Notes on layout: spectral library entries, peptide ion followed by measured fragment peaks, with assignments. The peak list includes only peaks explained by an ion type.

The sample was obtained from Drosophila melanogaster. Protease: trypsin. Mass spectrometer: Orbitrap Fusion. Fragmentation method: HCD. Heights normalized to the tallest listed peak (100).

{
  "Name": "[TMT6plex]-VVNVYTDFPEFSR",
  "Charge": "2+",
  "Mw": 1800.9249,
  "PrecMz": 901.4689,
  "productMz": [112.087, 120.081, 136.075, 158.092, 175.119, 199.107, 214.118, 227.102, 230.169, 235.107, 245.123, 262.150, 301.243, 313.186, 329.238, 374.169, 392.192, 400.311, 409.218, 428.306, 461.202, 514.354, 542.349, 613.422, 618.287, 635.313, 641.417, 764.370, 765.355, 782.381, 804.480, 892.955, 897.408, 905.527, 998.455, 1020.554, 1139.630, 1161.518, 1167.622, 1260.585, 1357.602, 1374.628, 1473.698],
  "intensity": [5, 21, 14, 7, 28, 5, 8, 16, 78, 4, 5, 5, 40, 5, 52, 10, 7, 6, 17, 24, 3, 5, 41, 12, 14, 18, 26, 7, 9, 100, 13, 3, 6, 4, 6, 38, 4, 17, 8, 9, 3, 20, 25],
  "ion": ["immonium R-NH3", "immonium F", "immonium Y", "y1-NH3", "y1", "int. PE-CO", "int. VN", "int. PE", "whole tag", "int. FS", "y2-NH3", "y2", "a1", "int. VNV", "b1", "int. FPE", "y3-NH3", "a2", "y3", "b2", "int. TDFP", "a3", "b3", "a4", "y5-NH3", "y5", "b4", "y6-H2O", "y6-NH3", "y6", "b5", "p-NH3++", "y7", "b6", "y8", "b7", "a8", "y9", "b8", "y10", "y11-NH3", "y11", "y12"]
}
Confidence: high

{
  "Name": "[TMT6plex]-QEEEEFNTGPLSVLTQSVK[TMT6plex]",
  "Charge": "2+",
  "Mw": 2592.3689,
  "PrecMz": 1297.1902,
  "productMz": [230.170, 241.081, 259.092, 330.234, 358.228, 370.124, 376.275, 388.135, 475.344, 487.271, 562.375, 588.317, 616.312, 690.433, 717.362, 745.355, 791.480, 846.404, 874.398, 904.567, 993.471, 1003.630, 1021.468, 1090.667, 1091.669, 1135.507, 1236.565, 1237.561, 1276.556, 1288.685, 1289.180, 1293.579, 1300.802, 1357.822, 1572.909],
  "intensity": [100, 22, 13, 13, 32, 8, 60, 10, 20, 25, 29, 12, 22, 17, 14, 34, 33, 14, 44, 18, 9, 7, 19, 11, 13, 32, 13, 15, 11, 14, 26, 23, 17, 17, 7],
  "ion": ["whole tag", "int. EE-H2O", "int. EE", "a1", "b1", "int. EEE-H2O", "y1", "int. EEE", "y2", "b2", "y3", "a3", "b3", "y4", "a4", "b4", "y5", "a5", "b5", "y6", "a6", "y7", "b6", "y8", "y8 13C", "b7", "b8", "b8 13C", "b9-NH3", "p-NH3++", "p-NH3++ 13C", "b9", "y10", "y11", "y13"]
}
Confidence: high

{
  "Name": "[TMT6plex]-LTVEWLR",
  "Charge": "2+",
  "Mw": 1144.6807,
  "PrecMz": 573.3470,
  "productMz": [112.087, 158.092, 159.091, 173.128, 175.119, 201.123, 230.170, 271.176, 272.175, 288.134, 288.203, 298.119, 300.170, 315.258, 316.129, 330.166, 343.254, 416.307, 426.292, 444.301, 457.255, 474.282, 515.375, 516.245, 525.359, 543.370, 564.340, 586.298, 603.324, 644.418, 672.412, 702.392, 803.440, 830.497, 858.491],
  "intensity": [8, 17, 61, 4, 84, 7, 54, 14, 9, 3, 7, 5, 4, 16, 3, 8, 16, 3, 2, 27, 10, 28, 8, 4, 3, 30, 4, 3, 4, 16, 100, 8, 26, 11, 20],
  "ion": ["immonium R-NH3", "y1-NH3", "immonium W", "int. TV-CO", "y1", "int. TV", "whole tag", "y2-NH3", "int. WL-CO", "int. EW-CO", "y2", "int. EW-H2O", "int. WL", "a1", "int. EW", "int. TVE", "b1", "a2", "b2-H2O", "b2", "y3-NH3", "y3", "a3", "int. TVEW", "b3-H2O", "b3", "p-H2O++", "y4-NH3", "y4", "a4", "b4", "y5", "y6", "a5", "b5"]
}
Confidence: high

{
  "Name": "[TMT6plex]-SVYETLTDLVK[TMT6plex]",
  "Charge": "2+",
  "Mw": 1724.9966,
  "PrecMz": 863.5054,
  "productMz": [136.075, 230.170, 317.202, 376.276, 388.275, 416.271, 588.426, 703.453, 708.375, 809.422, 904.495, 1138.578],
  "intensity": [33, 100, 21, 59, 16, 32, 36, 19, 26, 37, 18, 44],
  "ion": ["immonium Y", "whole tag", "b1", "y1", "a2", "b2", "y3", "y4", "b4", "b5", "b6-H2O", "b8"]
}
Confidence: high

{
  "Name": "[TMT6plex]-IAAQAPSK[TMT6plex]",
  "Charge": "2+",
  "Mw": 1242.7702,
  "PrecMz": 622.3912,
  "productMz": [230.169, 315.259, 343.254, 376.275, 414.291, 463.307, 485.329, 560.359, 585.391, 613.387, 631.397, 656.427, 684.423, 759.455, 830.492, 901.528],
  "intensity": [100, 15, 20, 23, 20, 5, 17, 37, 6, 27, 13, 3, 15, 2, 8, 13],
  "ion": ["whole tag", "a1", "b1", "y1", "b2", "y2", "b3", "y3", "a4", "b4", "y4", "a5", "b5", "y5", "y6", "y7"]
}
Confidence: high

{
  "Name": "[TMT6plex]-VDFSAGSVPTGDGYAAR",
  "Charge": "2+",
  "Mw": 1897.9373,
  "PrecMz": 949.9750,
  "productMz": [112.087, 120.081, 136.075, 175.119, 229.129, 230.169, 292.129, 301.243, 329.238, 371.155, 444.265, 537.277, 563.338, 591.332, 678.366, 806.428, 865.463, 875.447, 890.398, 893.456, 907.426, 964.530, 992.525, 1150.551, 1151.548, 1221.589, 1222.588],
  "intensity": [11, 13, 12, 49, 9, 100, 6, 19, 17, 9, 42, 75, 6, 8, 12, 9, 12, 9, 7, 16, 12, 7, 17, 12, 15, 7, 9],
  "ion": ["immonium R-NH3", "immonium F", "immonium Y", "y1", "y2-NH3", "whole tag", "int. GYA", "a1", "b1", "int. PTGD", "b2", "y5", "a3", "b3", "b4", "b6", "a7", "b7-H2O", "y9-NH3", "b7", "y9", "a8", "b8", "y12", "y12 13C", "y13", "y13 13C"]
}
Confidence: high